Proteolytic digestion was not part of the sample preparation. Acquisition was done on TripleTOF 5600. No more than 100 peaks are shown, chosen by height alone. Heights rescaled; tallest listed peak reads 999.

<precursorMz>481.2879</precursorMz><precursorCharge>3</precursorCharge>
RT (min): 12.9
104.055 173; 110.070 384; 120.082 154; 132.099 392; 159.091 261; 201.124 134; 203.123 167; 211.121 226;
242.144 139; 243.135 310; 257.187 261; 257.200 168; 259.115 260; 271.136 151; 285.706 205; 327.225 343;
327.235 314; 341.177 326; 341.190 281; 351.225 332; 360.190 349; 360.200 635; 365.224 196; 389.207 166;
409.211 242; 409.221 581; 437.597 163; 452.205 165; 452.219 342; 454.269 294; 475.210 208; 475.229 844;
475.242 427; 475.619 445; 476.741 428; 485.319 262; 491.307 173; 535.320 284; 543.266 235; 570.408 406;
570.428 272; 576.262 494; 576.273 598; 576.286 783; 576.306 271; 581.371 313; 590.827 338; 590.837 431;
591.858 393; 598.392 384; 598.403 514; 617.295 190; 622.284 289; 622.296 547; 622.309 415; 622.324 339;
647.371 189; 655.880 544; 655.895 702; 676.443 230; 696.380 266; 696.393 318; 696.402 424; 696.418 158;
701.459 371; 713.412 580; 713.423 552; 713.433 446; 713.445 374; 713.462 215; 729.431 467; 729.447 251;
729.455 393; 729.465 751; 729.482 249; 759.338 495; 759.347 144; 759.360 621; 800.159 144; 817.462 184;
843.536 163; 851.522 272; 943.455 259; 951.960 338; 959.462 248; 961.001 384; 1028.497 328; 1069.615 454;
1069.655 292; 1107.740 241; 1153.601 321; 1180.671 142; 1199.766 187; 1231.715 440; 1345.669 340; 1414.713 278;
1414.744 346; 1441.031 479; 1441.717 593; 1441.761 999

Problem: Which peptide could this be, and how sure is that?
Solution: KRVTIMPKDIQL - 0.99

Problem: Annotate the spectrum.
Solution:
m/z 713.423: y6
m/z 655.880: b11++
m/z 598.403: b5
m/z 1069.615: b9
m/z 475.619: p-NH3+++
m/z 570.408: a5
m/z 591.858: b10++
m/z 696.393: y6-NH3
m/z 581.371: b5-NH3
m/z 243.135: y2-NH3
m/z 535.320: b9++
m/z 485.319: b4
m/z 729.447: b6
m/z 365.224: b6++
m/z 647.371: b11-NH3++
m/z 104.055: M immonium

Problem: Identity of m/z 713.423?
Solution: The ion at m/z 713.423 is y6, corresponding to the last 6 residues (PKDIQL), charge 1+.

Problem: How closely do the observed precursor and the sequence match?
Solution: Compared with the calculated m/z (481.2902), the error amounts to -4.7 ppm.